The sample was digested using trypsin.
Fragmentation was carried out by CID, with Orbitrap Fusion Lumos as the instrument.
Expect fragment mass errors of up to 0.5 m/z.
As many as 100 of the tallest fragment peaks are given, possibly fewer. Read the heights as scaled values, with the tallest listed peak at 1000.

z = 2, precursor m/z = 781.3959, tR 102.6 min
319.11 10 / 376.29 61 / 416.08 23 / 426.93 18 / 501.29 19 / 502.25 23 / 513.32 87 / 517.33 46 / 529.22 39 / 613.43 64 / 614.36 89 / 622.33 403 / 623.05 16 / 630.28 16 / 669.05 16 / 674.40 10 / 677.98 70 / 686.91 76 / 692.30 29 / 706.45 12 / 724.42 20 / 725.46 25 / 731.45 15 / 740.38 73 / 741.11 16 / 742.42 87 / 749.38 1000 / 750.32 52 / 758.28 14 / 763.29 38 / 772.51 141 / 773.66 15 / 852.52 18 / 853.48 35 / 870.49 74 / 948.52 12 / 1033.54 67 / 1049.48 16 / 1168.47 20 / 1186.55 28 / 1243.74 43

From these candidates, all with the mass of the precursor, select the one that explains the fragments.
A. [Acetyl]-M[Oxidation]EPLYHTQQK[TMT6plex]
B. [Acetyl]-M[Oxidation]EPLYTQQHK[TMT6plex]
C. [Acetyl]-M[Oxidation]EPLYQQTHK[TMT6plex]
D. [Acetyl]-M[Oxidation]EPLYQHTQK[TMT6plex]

C fits best. Number of matched b and y ions: 12 for A, 14 for B, 17 for C and 13 for D.

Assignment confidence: very strong, 99%
Peak assignments:
  319.11 b2
  376.29 y1
  416.08 b3
  513.32 y2
  517.33 y6 2+
  529.22 b4
  613.43 y8-H2O 2+
  614.36 y3
  622.33 y8 2+
  677.98 y9-H2O 2+
  686.91 y9 2+
  692.30 b5
  724.42 y4-H2O
  725.46 y4-NH3
  742.42 y4
  772.51 p-H2O 2+
  852.52 y5-H2O
  853.48 y5-NH3
  870.49 y5
  1033.54 y6
  1049.48 b8
  1168.47 b9-H2O
  1186.55 b9
  1243.74 y8